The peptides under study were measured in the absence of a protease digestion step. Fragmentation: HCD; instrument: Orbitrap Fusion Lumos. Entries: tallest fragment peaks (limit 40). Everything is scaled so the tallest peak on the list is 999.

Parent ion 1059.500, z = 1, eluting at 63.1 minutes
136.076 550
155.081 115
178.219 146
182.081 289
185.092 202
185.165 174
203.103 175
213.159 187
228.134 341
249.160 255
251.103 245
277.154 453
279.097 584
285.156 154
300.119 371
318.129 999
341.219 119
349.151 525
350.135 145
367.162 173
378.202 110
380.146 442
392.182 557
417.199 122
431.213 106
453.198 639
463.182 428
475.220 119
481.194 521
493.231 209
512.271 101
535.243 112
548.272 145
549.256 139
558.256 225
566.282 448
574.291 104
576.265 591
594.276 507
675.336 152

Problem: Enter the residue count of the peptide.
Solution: The peptide has 9 residues.

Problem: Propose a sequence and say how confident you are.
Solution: TTDYLVQGY (almost certain)

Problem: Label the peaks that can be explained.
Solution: 318.13 b3 | 453.20 a4 | 576.27 b5-H2O | 392.18 DYL internal | 136.08 imm. Y | 349.15 y3-H2O | 481.19 b4 | 594.28 b5 | 566.28 a5 | 380.15 TDY internal | 463.18 b4-H2O | 182.08 y1 | 493.23 TDYL internal | 203.10 b2 | 367.16 y3 | 285.16 VQG internal | 675.34 b6-H2O | 341.22 LVQ internal

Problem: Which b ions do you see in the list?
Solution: b2, b3, b4 and b5.

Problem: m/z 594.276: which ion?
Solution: The signal at m/z 594.276 corresponds to b5, namely the first 5 residues (TTDYL), charge 1+.